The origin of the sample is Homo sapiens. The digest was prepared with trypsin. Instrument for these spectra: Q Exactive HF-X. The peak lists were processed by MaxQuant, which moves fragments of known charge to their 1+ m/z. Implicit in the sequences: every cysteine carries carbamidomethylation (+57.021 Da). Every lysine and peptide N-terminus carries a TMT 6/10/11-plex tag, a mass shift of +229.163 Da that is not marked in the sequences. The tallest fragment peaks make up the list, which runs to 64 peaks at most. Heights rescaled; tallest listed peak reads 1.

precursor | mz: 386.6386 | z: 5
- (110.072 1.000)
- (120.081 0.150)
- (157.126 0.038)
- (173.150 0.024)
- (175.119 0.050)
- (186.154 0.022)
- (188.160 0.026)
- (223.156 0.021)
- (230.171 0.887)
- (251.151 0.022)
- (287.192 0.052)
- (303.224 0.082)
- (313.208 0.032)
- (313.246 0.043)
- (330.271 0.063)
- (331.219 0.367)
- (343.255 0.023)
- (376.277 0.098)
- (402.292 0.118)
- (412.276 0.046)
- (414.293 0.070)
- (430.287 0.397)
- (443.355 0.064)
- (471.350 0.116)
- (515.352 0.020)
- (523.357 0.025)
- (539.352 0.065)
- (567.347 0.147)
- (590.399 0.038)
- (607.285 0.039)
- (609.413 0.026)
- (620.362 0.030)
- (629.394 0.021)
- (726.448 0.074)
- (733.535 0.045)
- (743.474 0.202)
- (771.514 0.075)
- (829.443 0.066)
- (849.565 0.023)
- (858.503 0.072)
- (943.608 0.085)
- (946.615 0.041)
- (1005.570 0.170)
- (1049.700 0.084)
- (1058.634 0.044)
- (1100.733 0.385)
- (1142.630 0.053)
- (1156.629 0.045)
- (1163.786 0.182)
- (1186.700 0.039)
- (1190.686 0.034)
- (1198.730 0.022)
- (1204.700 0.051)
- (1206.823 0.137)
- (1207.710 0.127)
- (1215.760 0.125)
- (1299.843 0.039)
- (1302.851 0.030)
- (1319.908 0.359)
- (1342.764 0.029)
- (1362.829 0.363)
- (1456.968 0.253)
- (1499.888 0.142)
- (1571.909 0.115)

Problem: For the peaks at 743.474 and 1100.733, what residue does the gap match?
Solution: The gap comes to 357.259. The residue that fits is lysine (K) with a TMT 6/10/11-plex tag, residue mass 357.258.

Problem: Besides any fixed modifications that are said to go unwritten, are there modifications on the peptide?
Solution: No modification to report.

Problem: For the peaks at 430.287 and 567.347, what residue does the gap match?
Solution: The match is histidine (H): gap 137.060, residue mass 137.059.

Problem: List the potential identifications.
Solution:
- TVHFDKPNRK: 0.99

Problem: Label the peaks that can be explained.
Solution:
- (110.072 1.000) H immonium
- (120.081 0.150) F immonium
- (157.126 0.038) ?
- (173.150 0.024) ?
- (175.119 0.050) ?
- (186.154 0.022) ?
- (188.160 0.026) ?
- (223.156 0.021) ?
- (230.171 0.887) whole tag
- (251.151 0.022) ?
- (287.192 0.052) ?
- (303.224 0.082) a1
- (313.208 0.032) ?
- (313.246 0.043) ?
- (330.271 0.063) ?
- (331.219 0.367) b1
- (343.255 0.023) ?
- (376.277 0.098) y1
- (402.292 0.118) a2
- (412.276 0.046) b2-H2O
- (414.293 0.070) ?
- (430.287 0.397) b2
- (443.355 0.064) ?
- (471.350 0.116) ?
- (515.352 0.020) y2-NH3
- (523.357 0.025) ?
- (539.352 0.065) a3
- (567.347 0.147) b3
- (590.399 0.038) ?
- (607.285 0.039) ?
- (609.413 0.026) ?
- (620.362 0.030) internal-FDK
- (629.394 0.021) y3-NH3
- (726.448 0.074) y4-NH3
- (733.535 0.045) ?
- (743.474 0.202) y4
- (771.514 0.075) ?
- (829.443 0.066) b5
- (849.565 0.023) ?
- (858.503 0.072) ?
- (943.608 0.085) ?
- (946.615 0.041) ?
- (1005.570 0.170) ?
- (1049.700 0.084) ?
- (1058.634 0.044) ?
- (1100.733 0.385) y5
- (1142.630 0.053) ?
- (1156.629 0.045) ?
- (1163.786 0.182) ?
- (1186.700 0.039) b6
- (1190.686 0.034) ?
- (1198.730 0.022) y6-NH3
- (1204.700 0.051) ?
- (1206.823 0.137) ?
- (1207.710 0.127) ?
- (1215.760 0.125) y6
- (1299.843 0.039) ?
- (1302.851 0.030) ?
- (1319.908 0.359) ?
- (1342.764 0.029) ?
- (1362.829 0.363) y7
- (1456.968 0.253) ?
- (1499.888 0.142) y8
- (1571.909 0.115) ?

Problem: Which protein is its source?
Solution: RAB11-binding protein RELCH (RELCH, Q9P260), residues 475 to 484.